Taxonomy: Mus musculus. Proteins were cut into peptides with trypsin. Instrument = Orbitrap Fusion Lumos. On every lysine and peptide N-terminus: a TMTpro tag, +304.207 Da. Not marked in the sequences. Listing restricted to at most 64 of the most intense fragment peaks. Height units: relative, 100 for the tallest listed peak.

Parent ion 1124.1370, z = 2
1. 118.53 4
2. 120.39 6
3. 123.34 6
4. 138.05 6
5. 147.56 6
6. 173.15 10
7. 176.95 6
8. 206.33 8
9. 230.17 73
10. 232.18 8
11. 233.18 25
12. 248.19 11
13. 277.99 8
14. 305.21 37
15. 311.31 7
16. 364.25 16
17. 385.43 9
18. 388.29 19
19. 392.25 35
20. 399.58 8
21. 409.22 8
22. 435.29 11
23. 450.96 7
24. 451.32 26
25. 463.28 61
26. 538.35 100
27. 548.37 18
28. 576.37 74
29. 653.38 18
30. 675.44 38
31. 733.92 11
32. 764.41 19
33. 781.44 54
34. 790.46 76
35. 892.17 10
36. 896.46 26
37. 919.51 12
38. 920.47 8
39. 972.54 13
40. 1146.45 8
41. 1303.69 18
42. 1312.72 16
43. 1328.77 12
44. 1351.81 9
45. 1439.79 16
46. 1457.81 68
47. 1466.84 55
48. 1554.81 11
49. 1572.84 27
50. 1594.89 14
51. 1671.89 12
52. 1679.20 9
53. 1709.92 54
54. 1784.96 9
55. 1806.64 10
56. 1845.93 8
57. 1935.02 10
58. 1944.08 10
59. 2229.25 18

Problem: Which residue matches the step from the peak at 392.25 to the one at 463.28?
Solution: The gap amounts to 71.03; the matching residue is alanine (A) at residue mass 71.04.

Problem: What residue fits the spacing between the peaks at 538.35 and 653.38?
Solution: A difference of 115.03 is observed; it matches aspartate (D), residue mass 115.03.

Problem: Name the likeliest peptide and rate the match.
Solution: SALVDEKDQDSK
Certainty: confident

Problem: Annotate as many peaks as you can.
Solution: [(538.35, "y2"), (790.46, "b5"), (576.37, "b3"), (1457.81, "y7"), (463.28, "b2"), (1466.84, "b8"), (781.44, "y4"), (1709.92, "b10"), (675.44, "b4"), (305.21, "tag ion"), (392.25, "b1"), (1572.84, "y8"), (896.46, "y5"), (451.32, "y1"), (764.41, "y4-NH3"), (548.37, "a3"), (653.38, "y3"), (364.25, "a1"), (1594.89, "b9"), (919.51, "b6"), (1328.77, "y6"), (733.92, "b8^2+"), (435.29, "a2"), (1351.81, "b7")]